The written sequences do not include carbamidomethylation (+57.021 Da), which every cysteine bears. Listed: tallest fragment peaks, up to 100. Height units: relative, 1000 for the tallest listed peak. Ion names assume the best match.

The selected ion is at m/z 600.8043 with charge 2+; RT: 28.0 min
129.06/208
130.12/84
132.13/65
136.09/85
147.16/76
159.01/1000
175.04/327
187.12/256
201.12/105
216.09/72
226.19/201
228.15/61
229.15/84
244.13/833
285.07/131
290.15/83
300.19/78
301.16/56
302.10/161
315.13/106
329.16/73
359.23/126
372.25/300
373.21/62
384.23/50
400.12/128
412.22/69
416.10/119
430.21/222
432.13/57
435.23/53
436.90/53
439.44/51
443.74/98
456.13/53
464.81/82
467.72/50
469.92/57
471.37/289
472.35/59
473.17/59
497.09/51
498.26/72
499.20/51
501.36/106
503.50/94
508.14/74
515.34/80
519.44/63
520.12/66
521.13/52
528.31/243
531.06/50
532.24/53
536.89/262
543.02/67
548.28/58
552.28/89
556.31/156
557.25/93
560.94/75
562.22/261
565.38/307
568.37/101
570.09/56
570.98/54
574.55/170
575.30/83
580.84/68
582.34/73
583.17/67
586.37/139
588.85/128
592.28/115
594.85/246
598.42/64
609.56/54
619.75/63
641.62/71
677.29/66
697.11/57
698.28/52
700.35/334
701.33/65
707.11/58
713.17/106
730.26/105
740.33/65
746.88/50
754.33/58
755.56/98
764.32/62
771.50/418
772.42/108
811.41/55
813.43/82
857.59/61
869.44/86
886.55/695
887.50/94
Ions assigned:
b2 129.06
y1 147.16
Imm-W 159.01
y2-H2O 226.19
y2 244.13
b3 315.13
y3 372.25
y3 iso1 373.21
b4-H2O 412.22
b4 430.21
y8++ 443.74
y4 471.37
y4 iso1 472.35
b5 501.36
y9++ 536.89
y10++ 565.38
y5-H2O 568.37
y5 586.37
y6 700.35
y6 iso1 701.33
b7-NH3 713.17
b7 730.26
y7 771.50
y7 iso1 772.42
b8-H2O 811.41
y8-NH3 869.44
y8 886.55
y8 iso1 887.50
Putative peptide: AGWDANDVKPK
Posterior probability: 99%
Chemical formula: C53H81N15O17
Calculated monoisotopic mass: 1199.5935 Da
Matched intensity: 50%
Bond coverage: 10 of 10

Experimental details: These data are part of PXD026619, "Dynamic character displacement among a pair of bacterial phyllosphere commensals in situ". Species listed for the study: Rhizobium sp. Leaf68 and Sphingomonas sp. Leaf257. Cleaved with trypsin. For these measurements the instrument was Orbitrap Fusion and fragmentation was done by HCD. Fragments were measured at unit resolution, so match them within 0.5 m/z.